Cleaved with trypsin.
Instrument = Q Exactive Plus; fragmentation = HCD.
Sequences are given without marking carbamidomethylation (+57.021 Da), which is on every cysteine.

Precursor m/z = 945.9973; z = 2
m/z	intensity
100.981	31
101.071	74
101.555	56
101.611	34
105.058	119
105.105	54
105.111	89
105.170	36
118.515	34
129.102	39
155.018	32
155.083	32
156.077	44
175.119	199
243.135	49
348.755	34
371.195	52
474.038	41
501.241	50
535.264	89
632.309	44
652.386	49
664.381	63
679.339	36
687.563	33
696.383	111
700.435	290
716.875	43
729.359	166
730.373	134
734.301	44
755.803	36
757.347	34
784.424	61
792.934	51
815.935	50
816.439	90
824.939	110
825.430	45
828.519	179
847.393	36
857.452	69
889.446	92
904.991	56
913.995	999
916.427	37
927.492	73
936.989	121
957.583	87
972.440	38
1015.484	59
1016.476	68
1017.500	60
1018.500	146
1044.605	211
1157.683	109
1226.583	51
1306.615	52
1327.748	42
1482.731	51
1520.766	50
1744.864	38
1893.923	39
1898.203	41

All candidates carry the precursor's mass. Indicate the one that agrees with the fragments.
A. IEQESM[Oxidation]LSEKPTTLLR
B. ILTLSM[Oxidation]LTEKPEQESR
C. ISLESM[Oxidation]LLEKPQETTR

A; IEQESM[Oxidation]LSEKPTTLLR. Count the b and y ions that match: 13 for A, 2 for B and 2 for C.

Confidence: 0.99
Fragment assignments: 913.995 p-CH4SO²⁺, 700.435 y6, 1044.605 y9, 175.119 y1, 828.519 y7, 936.989 p-H2O²⁺, 696.383 y12²⁺, 824.939 y14²⁺, 1157.683 y10, 889.446 y15²⁺, 816.439 y14-H2O²⁺ isotope, 957.583 y8, 101.071 Q immonium, 857.452 y15-CH4SO²⁺, 664.381 y12-CH4SO²⁺, 371.195 b3, 792.934 y14-CH4SO²⁺, 815.935 y14-H2O²⁺, 243.135 b2, 734.301 b6, 847.393 b7
Likely co-fragmented peptide: DRGTAPSTQTPGGPYQQPPSTPSPGGHQVYPPPPQGH [z=4] - 156.077 y1, 501.241 b5, 535.264 y5, 1015.484 b10, 1226.583 b13